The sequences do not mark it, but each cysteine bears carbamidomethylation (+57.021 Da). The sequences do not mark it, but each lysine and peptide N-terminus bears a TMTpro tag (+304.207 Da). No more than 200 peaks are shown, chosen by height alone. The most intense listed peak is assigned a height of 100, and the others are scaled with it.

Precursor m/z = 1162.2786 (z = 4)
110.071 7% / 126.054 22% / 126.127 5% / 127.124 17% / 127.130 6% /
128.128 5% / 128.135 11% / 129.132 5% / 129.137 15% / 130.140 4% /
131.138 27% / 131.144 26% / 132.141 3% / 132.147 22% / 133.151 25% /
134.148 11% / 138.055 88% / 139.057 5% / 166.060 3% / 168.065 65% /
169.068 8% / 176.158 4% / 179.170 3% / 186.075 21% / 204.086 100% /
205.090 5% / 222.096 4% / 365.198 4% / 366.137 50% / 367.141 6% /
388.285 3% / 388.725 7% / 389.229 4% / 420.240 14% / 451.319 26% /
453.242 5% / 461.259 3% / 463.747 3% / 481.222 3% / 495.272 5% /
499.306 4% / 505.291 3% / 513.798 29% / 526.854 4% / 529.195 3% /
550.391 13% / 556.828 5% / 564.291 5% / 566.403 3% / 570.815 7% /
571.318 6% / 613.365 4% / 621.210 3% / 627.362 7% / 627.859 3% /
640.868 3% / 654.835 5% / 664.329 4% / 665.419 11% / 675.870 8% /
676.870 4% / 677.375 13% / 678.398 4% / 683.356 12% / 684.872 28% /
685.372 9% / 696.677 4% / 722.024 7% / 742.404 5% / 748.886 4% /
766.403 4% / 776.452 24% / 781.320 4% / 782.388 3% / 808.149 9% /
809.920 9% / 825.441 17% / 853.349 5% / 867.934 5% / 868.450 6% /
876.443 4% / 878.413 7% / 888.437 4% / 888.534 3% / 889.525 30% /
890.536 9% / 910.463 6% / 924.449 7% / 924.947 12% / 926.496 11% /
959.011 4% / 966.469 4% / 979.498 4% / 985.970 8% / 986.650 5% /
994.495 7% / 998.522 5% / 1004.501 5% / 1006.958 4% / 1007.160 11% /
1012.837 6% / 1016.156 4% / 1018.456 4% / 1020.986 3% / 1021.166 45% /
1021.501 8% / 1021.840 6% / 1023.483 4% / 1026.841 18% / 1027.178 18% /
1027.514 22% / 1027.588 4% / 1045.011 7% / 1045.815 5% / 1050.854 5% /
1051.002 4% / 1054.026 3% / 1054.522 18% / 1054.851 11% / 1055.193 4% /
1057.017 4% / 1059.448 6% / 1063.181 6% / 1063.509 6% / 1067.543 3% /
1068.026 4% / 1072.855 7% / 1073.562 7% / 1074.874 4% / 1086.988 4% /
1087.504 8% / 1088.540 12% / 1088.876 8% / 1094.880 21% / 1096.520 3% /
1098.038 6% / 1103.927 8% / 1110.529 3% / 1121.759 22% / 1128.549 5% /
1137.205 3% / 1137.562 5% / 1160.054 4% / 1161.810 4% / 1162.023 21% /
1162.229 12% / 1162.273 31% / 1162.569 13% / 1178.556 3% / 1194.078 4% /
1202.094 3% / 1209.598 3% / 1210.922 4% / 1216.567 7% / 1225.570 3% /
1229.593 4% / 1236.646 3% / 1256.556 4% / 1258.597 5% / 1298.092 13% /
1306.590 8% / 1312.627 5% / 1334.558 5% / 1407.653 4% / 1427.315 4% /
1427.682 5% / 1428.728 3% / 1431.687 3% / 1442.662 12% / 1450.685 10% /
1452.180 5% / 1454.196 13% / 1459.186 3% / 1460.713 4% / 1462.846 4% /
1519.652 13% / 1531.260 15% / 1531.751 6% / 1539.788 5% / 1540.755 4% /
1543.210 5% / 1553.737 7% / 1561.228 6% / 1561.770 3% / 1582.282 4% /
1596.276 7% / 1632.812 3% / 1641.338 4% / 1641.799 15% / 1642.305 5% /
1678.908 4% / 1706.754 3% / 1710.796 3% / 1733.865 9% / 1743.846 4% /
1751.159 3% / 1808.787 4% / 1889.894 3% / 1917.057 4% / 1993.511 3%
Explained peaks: no assignments
Best match: no reliable match
Neutral mass: 4645.085 Da

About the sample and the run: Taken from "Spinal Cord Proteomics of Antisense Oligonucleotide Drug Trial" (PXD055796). Species: Homo sapiens. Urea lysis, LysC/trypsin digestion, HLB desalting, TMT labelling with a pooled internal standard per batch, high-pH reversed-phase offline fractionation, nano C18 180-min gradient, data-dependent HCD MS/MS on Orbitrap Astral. Conditions of this sample: run type: fraction series; material: spinal cord tissue; extract: high-pH reversed-phase peptide fraction; fraction: 60. Cleavage enzyme: trypsin. The measurements used Orbitrap Astral as the mass spectrometer and HCD for fragmentation.